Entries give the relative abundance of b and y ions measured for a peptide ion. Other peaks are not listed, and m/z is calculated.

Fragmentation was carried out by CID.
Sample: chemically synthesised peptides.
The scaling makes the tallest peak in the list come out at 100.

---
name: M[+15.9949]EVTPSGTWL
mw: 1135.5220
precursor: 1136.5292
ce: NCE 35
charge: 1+
data:
  318.181: 1  # y2
  376.154: 1  # b3
  419.229: 1  # y3
  476.250: 1  # y4
  477.201: 3  # b4
  563.282: 1  # y5
  574.254: 1  # b5
  660.335: 100  # y6
  661.286: 5  # b6
  718.308: 4  # b7
  761.383: 40  # y7
  819.355: 16  # b8
  860.451: 7  # y8
  989.494: 1  # y9
  1005.435: 32  # b9

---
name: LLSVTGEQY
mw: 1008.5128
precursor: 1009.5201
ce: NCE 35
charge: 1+
data:
  310.140: 7  # y2
  314.207: 1  # b3
  413.276: 2  # b4
  439.182: 13  # y3
  496.204: 22  # y4
  514.324: 18  # b5
  571.345: 4  # b6
  597.251: 89  # y5
  696.320: 43  # y6
  700.388: 37  # b7
  783.352: 84  # y7
  828.446: 100  # b8
  896.436: 3  # y8

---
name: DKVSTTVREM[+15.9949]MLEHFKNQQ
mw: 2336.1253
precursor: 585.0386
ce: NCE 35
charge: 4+
data:
  172.102: 1  # b3(2+)
  244.129: 6  # b2
  259.140: 1  # y4(2+)
  266.142: 1  # b5(2+)
  267.805: 1  # y6(3+)
  275.135: 1  # y2
  296.503: 1  # b8(3+)
  332.674: 1  # y5(2+)
  339.517: 1  # b9(3+)
  343.198: 6  # b3
  348.514: 1  # y8(3+)
  366.200: 1  # b7(2+)
  388.529: 1  # b10(3+)
  389.178: 1  # y3
  392.194: 1  # y9(3+)
  401.204: 5  # y6(2+)
  430.230: 1  # b4
  432.209: 1  # b11(3+)
  441.206: 1  # y10(3+)
  444.251: 1  # b8(2+)
  484.220: 1  # y11(3+)
  508.772: 5  # b9(2+)
  517.273: 7  # y4
  522.267: 2  # y8(2+)
  531.277: 2  # b5
  536.254: 7  # y12(3+)
  558.604: 100  # b14(3+)
  569.276: 44  # y13(3+)
  582.290: 1  # b10(2+)
  587.787: 1  # y9(2+)
  602.959: 2  # y14(3+)
  607.627: 3  # b15(3+)
  632.325: 2  # b6
  647.810: 5  # b11(2+)
  650.326: 4  # b16(3+)
  661.305: 7  # y10(2+)
  664.341: 10  # y5
  665.652: 51  # y16(3+)
  688.340: 4  # b17(3+)
  704.352: 6  # b12(2+)
  725.826: 11  # y11(2+)
  731.026: 14  # b18(3+)
  731.393: 16  # b7
  741.373: 3  # y18(3+)
  768.873: 4  # b13(2+)
  801.400: 3  # y6
  803.877: 18  # y12(2+)
  837.403: 2  # b14(2+)
  853.411: 2  # y13(2+)
  887.495: 1  # b8
  930.443: 1  # y7
  954.459: 1  # y15(2+)
  974.985: 3  # b16(2+)
  997.975: 1  # y16(2+)
  1016.537: 1  # b9
  1043.527: 1  # y8
  1047.509: 1  # y17(2+)
  1111.556: 1  # y18(2+)
  1163.573: 1  # b10
  1174.567: 1  # y9
  1294.613: 1  # b11
  1407.697: 1  # b12

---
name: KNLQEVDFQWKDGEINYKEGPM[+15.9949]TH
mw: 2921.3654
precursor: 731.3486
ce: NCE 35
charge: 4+
data:
  243.145: 3  # b2
  251.110: 1  # y4(2+)
  257.124: 4  # y2
  272.462: 1  # y7(3+)
  326.816: 1  # y8(3+)
  344.142: 2  # y6(2+)
  356.229: 5  # b3
  404.160: 2  # y3
  408.189: 3  # y7(2+)
  414.217: 1  # b7(2+)
  445.540: 1  # y11(3+)
  472.914: 1  # b11(3+)
  484.288: 3  # b4
  487.751: 5  # b8(2+)
  489.721: 8  # y8(2+)
  501.213: 6  # y4
  511.256: 12  # b12(3+)
  530.263: 2  # b13(3+)
  545.587: 2  # y14(3+)
  546.743: 6  # y9(2+)
  558.234: 19  # y5
  573.278: 8  # b14(3+)
  603.285: 16  # y10(2+)
  607.614: 9  # y15(3+)
  613.330: 7  # b5
  644.820: 10  # b10(2+)
  650.300: 6  # y16(3+)
  667.806: 5  # y11(2+)
  687.277: 24  # y6
  696.317: 42  # y12(2+)
  699.323: 100  # y17(3+)
  703.341: 7  # b17(3+)
  708.867: 17  # b11(2+)
  712.399: 17  # b6
  753.830: 15  # y13(2+)
  766.381: 16  # b12(2+)
  770.688: 17  # y19(3+)
  789.053: 20  # b19(3+)
  794.891: 5  # b13(2+)
  808.061: 4  # b20(3+)
  813.702: 16  # y20(3+)
  815.372: 16  # y7
  817.878: 12  # y14(2+)
  827.426: 47  # b7
  840.412: 1  # b21(3+)
  856.388: 12  # y21(3+)
  859.413: 13  # b14(2+)
  910.917: 16  # y15(2+)
  915.955: 12  # b15(2+)
  932.097: 60  # y23(3+)
  972.976: 24  # b16(2+)
  974.494: 12  # b8
  974.947: 4  # y16(2+)
  978.435: 9  # y8
  1048.481: 3  # y17(2+)
  1054.508: 16  # b17(2+)
  1092.478: 4  # y9
  1102.553: 12  # b9
  1105.994: 3  # y18(2+)
  1118.555: 5  # b18(2+)
  1155.528: 4  # y19(2+)
  1183.077: 3  # b19(2+)
  1205.562: 1  # y10
  1211.587: 3  # b20(2+)
  1284.079: 3  # y21(2+)
  1288.632: 11  # b10
  1333.631: 2  # b22(2+)
  1391.626: 1  # y12
  1397.642: 1  # y23(2+)
  1416.727: 1  # b11
  1506.653: 1  # y13
  1634.748: 1  # y14

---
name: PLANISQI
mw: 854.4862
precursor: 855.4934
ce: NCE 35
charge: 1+
data:
  260.160: 1  # y2
  282.181: 8  # b3
  347.193: 6  # y3
  396.224: 48  # b4
  460.277: 2  # y4
  509.308: 100  # b5
  574.320: 9  # y5
  596.340: 31  # b6
  645.357: 12  # y6
  724.399: 81  # b7
  758.441: 2  # y7

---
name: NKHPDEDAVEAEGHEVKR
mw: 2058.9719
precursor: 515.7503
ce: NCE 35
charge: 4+
data:
  152.111: 1  # y2(2+)
  159.757: 1  # b4(3+)
  175.119: 5  # y1
  177.780: 1  # y4(3+)
  190.606: 1  # b3(2+)
  198.099: 1  # b5(3+)
  223.466: 3  # y5(3+)
  239.132: 1  # b4(2+)
  241.114: 1  # b6(3+)
  243.145: 5  # b2
  266.166: 2  # y4(2+)
  279.456: 2  # b7(3+)
  285.487: 1  # y7(3+)
  296.646: 14  # b5(2+)
  303.135: 2  # b8(3+)
  303.214: 2  # y2
  309.167: 1  # y8(3+)
  334.696: 3  # y5(2+)
  336.158: 2  # b9(3+)
  352.181: 2  # y9(3+)
  361.167: 7  # b6(2+)
  363.206: 21  # y6(2+)
  379.172: 3  # b10(3+)
  380.204: 10  # b3
  385.204: 4  # y10(3+)
  402.282: 7  # y3
  408.883: 2  # y11(3+)
  418.680: 12  # b7(2+)
  427.728: 5  # y7(2+)
  447.225: 1  # y12(3+)
  454.199: 26  # b8(2+)
  463.246: 40  # y8(2+)
  464.872: 2  # b13(3+)
  503.733: 35  # b9(2+)
  510.559: 6  # b14(3+)
  527.767: 36  # y9(2+)
  528.581: 17  # y14(3+)
  531.325: 7  # y4
  553.573: 3  # b15(3+)
  560.932: 100  # y15(3+)
  568.254: 12  # b10(2+)
  577.302: 30  # y10(2+)
  586.596: 2  # b16(3+)
  592.284: 2  # b5
  603.773: 6  # b11(2+)
  606.619: 19  # y16(3+)
  612.820: 19  # y11(2+)
  629.294: 2  # b17(3+)
  649.317: 13  # y17(3+)
  668.294: 6  # b12(2+)
  668.384: 6  # y5
  670.334: 15  # y12(2+)
  696.805: 1  # b13(2+)
  721.326: 2  # b6
  725.405: 6  # y6
  734.855: 25  # y13(2+)
  765.334: 1  # b14(2+)
  792.368: 6  # y14(2+)
  836.353: 2  # b7
  840.895: 6  # y15(2+)
  854.448: 1  # y7
  879.390: 7  # b16(2+)
  907.390: 4  # b8
  909.424: 1  # y16(2+)
  925.485: 2  # y8
  973.472: 1  # y17(2+)
  1006.459: 1  # b9
  1054.528: 1  # y9
  1135.501: 1  # b10
  1153.596: 1  # y10
  1206.539: 1  # b11

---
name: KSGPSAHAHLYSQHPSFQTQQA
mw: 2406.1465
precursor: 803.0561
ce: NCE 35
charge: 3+
data:
  273.156: 1  # b3
  333.172: 1  # b7(2+)
  346.172: 1  # y3
  370.208: 1  # b4
  437.220: 3  # b9(2+)
  447.220: 2  # y4
  457.241: 1  # b5
  493.762: 7  # b10(2+)
  522.249: 1  # y9(2+)
  528.278: 1  # b6
  575.278: 8  # y5
  575.294: 8  # b11(2+)
  586.278: 1  # y10(2+)
  618.810: 1  # b12(2+)
  665.337: 2  # b7
  682.839: 11  # b13(2+)
  711.326: 1  # y12(2+)
  722.347: 3  # y6
  736.374: 30  # b8
  751.368: 39  # b14(2+)
  767.868: 22  # y13(2+)
  809.379: 1  # y7
  836.397: 2  # y14(2+)
  843.411: 5  # b16(2+)
  871.916: 1  # y15(2+)
  873.433: 3  # b9
  906.432: 11  # y8
  916.945: 14  # b17(2+)
  940.445: 1  # y16(2+)
  980.974: 42  # b18(2+)
  986.517: 1  # b10
  1019.480: 1  # y18(2+)
  1031.498: 24  # b19(2+)
  1043.490: 2  # y9
  1068.006: 1  # y19(2+)
  1095.527: 100  # b20(2+)
  1096.517: 35  # y20(2+)
  1140.033: 19  # y21(2+)
  1149.580: 1  # b11
  1159.557: 1  # b21(2+)
  1171.549: 1  # y10
  1236.612: 1  # b12
  1258.581: 2  # y11
  1364.671: 1  # b13
  1421.644: 1  # y12
  1501.729: 1  # b14
  1534.729: 1  # y13
  1671.787: 1  # y14
  1832.883: 1  # b17

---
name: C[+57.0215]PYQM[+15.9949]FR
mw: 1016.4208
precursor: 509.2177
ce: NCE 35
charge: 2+
data:
  175.119: 14  # y1
  258.091: 18  # b2
  299.144: 3  # y4(2+)
  322.187: 40  # y2
  380.676: 78  # y5(2+)
  421.154: 48  # b3
  429.202: 80  # y6(2+)
  469.223: 81  # y3
  549.213: 10  # b4
  597.281: 72  # y4
  696.248: 16  # b5
  760.345: 100  # y5
  843.316: 12  # b6
  857.397: 13  # y6

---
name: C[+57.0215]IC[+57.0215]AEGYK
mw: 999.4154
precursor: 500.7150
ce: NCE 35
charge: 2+
data:
  248.624: 1  # y4(2+)
  284.142: 1  # y5(2+)
  310.176: 2  # y2
  364.158: 4  # y6(2+)
  367.198: 13  # y3
  420.700: 1  # y7(2+)
  434.153: 9  # b3
  496.240: 1  # y4
  505.190: 1  # b4
  567.277: 20  # y5
  634.232: 2  # b5
  691.254: 1  # b6
  727.308: 100  # y6
  840.392: 2  # y7
  854.317: 2  # b7

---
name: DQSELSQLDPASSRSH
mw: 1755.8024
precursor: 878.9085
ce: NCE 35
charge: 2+
data:
  331.125: 1  # b3
  399.210: 2  # y3
  460.167: 2  # b4
  485.241: 1  # y9(2+)
  486.242: 3  # y4
  549.270: 1  # y10(2+)
  573.251: 9  # b5
  573.274: 9  # y5
  592.786: 1  # y11(2+)
  644.311: 1  # y6
  649.328: 2  # y12(2+)
  660.284: 3  # b6
  713.850: 2  # y13(2+)
  741.364: 100  # y7
  757.366: 7  # y14(2+)
  757.858: 7  # b14(2+)
  788.342: 5  # b7
  801.374: 2  # b15(2+)
  821.395: 15  # y15(2+)
  856.391: 23  # y8
  901.426: 9  # b8
  969.475: 10  # y9
  1016.453: 15  # b9
  1097.533: 6  # y10
  1113.506: 1  # b10
  1184.543: 16  # b11
  1184.565: 16  # y11
  1271.575: 1  # b12
  1297.650: 4  # y12
  1358.607: 1  # b13
  1426.692: 1  # y13
  1513.724: 1  # y14
  1514.708: 2  # b14
  1601.740: 3  # b15